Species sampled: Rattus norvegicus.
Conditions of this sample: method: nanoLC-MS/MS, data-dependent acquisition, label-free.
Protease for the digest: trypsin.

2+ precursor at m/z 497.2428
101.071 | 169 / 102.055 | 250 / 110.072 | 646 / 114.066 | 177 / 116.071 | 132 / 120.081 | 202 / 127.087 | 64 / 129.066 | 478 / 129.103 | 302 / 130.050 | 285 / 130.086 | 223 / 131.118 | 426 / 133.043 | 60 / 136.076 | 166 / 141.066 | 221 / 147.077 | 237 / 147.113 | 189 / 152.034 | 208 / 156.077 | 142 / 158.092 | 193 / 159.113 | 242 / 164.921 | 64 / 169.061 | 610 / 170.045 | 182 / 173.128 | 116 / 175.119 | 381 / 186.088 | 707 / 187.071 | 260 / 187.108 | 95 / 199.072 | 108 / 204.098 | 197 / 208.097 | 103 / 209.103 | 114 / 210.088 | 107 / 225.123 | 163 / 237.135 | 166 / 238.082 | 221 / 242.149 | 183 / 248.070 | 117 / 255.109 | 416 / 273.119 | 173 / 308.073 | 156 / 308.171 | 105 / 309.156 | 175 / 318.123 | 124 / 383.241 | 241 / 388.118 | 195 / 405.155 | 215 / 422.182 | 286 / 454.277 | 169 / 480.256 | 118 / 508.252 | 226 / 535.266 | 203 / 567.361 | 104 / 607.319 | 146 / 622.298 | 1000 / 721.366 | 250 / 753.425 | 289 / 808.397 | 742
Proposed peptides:
* GQSVSISC(cam)R | 99%
PTMs: carbamidomethylation on C8
Monoisotopic mass: 992.4709 Da
Precursor error: +0.1 ppm
Intensity explained: 39%
Precursor neutral mass: 992.471 Da
Termini: one end was not made by the enzyme
Residues the ladder does not order: G1-Q2, S7-C8
Labelled peaks:
101.071 | 169 <Q immonium> / 102.055 | 250 <unknown> / 110.072 | 646 <unknown> / 114.066 | 177 <unknown> / 116.071 | 132 <unknown> / 120.081 | 202 <unknown> / 127.087 | 64 <unknown> / 129.066 | 478 <unknown> / 129.103 | 302 <unknown> / 130.050 | 285 <unknown> / 130.086 | 223 <unknown> / 131.118 | 426 <unknown> / 133.043 | 60 <C(cam) immonium> / 136.076 | 166 <unknown> / 141.066 | 221 <unknown> / 147.077 | 237 <unknown> / 147.113 | 189 <unknown> / 152.034 | 208 <unknown> / 156.077 | 142 <unknown> / 158.092 | 193 <a2> / 159.113 | 242 <unknown> / 164.921 | 64 <unknown> / 169.061 | 610 <b2-17> / 170.045 | 182 <unknown> / 173.128 | 116 <unknown> / 175.119 | 381 <y1> / 186.088 | 707 <b2> / 187.071 | 260 <unknown> / 187.108 | 95 <unknown> / 199.072 | 108 <unknown> / 204.098 | 197 <unknown> / 208.097 | 103 <unknown> / 209.103 | 114 <unknown> / 210.088 | 107 <unknown> / 225.123 | 163 <unknown> / 237.135 | 166 <unknown> / 238.082 | 221 <unknown> / 242.149 | 183 <unknown> / 248.070 | 117 <unknown> / 255.109 | 416 <b3-18> / 273.119 | 173 <b3> / 308.073 | 156 <unknown> / 308.171 | 105 <unknown> / 309.156 | 175 <unknown> / 318.123 | 124 <y2-17> / 383.241 | 241 <unknown> / 388.118 | 195 <unknown> / 405.155 | 215 <y3-17> / 422.182 | 286 <y3> / 454.277 | 169 <unknown> / 480.256 | 118 <unknown> / 508.252 | 226 <unknown> / 535.266 | 203 <y4> / 567.361 | 104 <unknown> / 607.319 | 146 <unknown> / 622.298 | 1000 <y5> / 721.366 | 250 <y6> / 753.425 | 289 <unknown> / 808.397 | 742 <y7>